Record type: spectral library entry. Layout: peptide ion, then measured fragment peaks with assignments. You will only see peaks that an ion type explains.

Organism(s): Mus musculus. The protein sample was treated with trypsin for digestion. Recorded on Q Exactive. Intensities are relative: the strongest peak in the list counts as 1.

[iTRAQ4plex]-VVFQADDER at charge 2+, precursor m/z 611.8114
<pre>
112.087,"0.04" R-NH3 immonium
120.081,"0.09" F immonium
145.108,"0.47" intact tag
158.092,"0.09" y1-NH3
175.119,"0.53" y1
216.182,"0.16" a1
244.177,"0.32" b1
245.077,"0.03" DE internal
276.134,"0.08" FQ internal
286.151,"0.05" y2-H2O
287.135,"0.07" y2-NH3
304.161,"1.00" y2
315.251,"0.04" a2
343.246,"0.20" b2
375.200,"0.04" VFQ internal
419.188,"0.23" y3
462.320,"0.07" a3
490.315,"0.10" b3
602.805,"0.04" p-H2O 2+
605.251,"0.09" y5
618.374,"0.09" b4
715.297,"0.05" y6-H2O
716.285,"0.06" y6-NH3
733.312,"0.10" y6
880.379,"0.34" y7
979.448,"0.47" y8
</pre>
Confidence: secure

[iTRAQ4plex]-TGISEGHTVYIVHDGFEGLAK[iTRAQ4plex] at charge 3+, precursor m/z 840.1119
<pre>
110.071,"0.84" H immonium
120.081,"0.10" F immonium
136.076,"0.12" Y immonium
145.109,"0.23" intact tag
218.162,"0.12" a1
237.134,"0.08" VH internal
246.156,"0.12" b1
253.093,"0.27" HD internal
291.215,"0.72" y1
303.178,"0.10" b2
352.161,"0.08" VHD internal
362.252,"0.57" y2
388.268,"0.25" a3
413.712,"0.54" b7 2+
416.262,"0.21" b3
455.231,"1.00" b8-H2O 2+
464.236,"0.75" b8 2+
475.335,"0.14" y3
485.284,"0.11" b4-H2O
490.768,"0.28" y8 2+
503.296,"0.09" b4
504.765,"0.46" b9-H2O 2+
513.772,"0.25" b9 2+
532.358,"0.43" y4
559.292,"0.15" y9 2+
595.302,"0.21" b10 2+
632.337,"0.20" b5
643.388,"0.08" y5-H2O
661.401,"0.19" y5
689.355,"0.41" b6
798.425,"0.13" a7
808.474,"0.08" y6
826.417,"0.19" b7
865.492,"0.44" y7
909.456,"0.11" b8-H2O
927.463,"0.11" b8
980.519,"0.36" y8
1008.525,"0.09" y17 2+
1026.537,"0.10" b9
1117.576,"0.26" y9
1189.600,"0.15" b10
1216.645,"0.08" y10
1302.670,"0.08" b11
</pre>
Confidence: secure

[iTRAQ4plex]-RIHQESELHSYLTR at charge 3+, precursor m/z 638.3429
<pre>
110.071,"1.00" H immonium
145.108,"0.58" intact tag
158.092,"0.10" y1-NH3
175.119,"0.50" y1
259.139,"0.21" y2-NH3
276.180,"0.10" b3 2+
340.208,"0.17" b4 2+
379.701,"0.13" y6-H2O 2+
388.704,"0.15" y6 2+
389.249,"0.13" y3
404.731,"0.36" b5 2+
439.243,"0.20" b6-H2O 2+
503.763,"0.12" b7-H2O 2+
512.768,"0.42" b7 2+
534.326,"0.10" b3-NH3
551.353,"0.35" b3
552.313,"0.25" y4
569.310,"0.12" b8 2+
679.415,"0.09" b4
776.404,"0.59" y6
808.451,"0.10" b5
889.486,"0.13" y7
996.535,"0.46" a7
1024.531,"0.50" b7
1109.618,"0.23" a8
1137.612,"0.13" b8
</pre>
Confidence: secure

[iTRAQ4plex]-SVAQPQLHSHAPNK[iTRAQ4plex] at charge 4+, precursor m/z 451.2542
<pre>
101.071,"0.14" Q immonium
110.071,"0.89" H immonium
145.108,"0.66" intact tag
197.103,"0.08" HS-CO internal
204.146,"0.07" a1
223.156,"0.08" LH-CO internal
225.098,"0.22" HS internal
226.119,"0.25" QP internal
232.141,"0.31" b1
251.150,"0.11" LH internal
251.659,"0.22" y3 2+
291.215,"0.73" y1
296.135,"0.08" SHA internal
303.216,"0.09" a2
331.210,"0.38" b2
374.252,"0.10" a3
388.231,"0.17" y2-NH3
402.247,"0.69" b3
405.258,"0.52" y2
485.283,"0.11" y3-NH3
502.311,"1.00" y3
530.306,"0.43" b4
573.349,"0.24" y4
710.412,"0.09" y5
738.387,"0.07" b6-NH3
755.412,"0.09" b6
756.402,"0.57" b13 2+
797.440,"0.10" y6
</pre>
Confidence: secure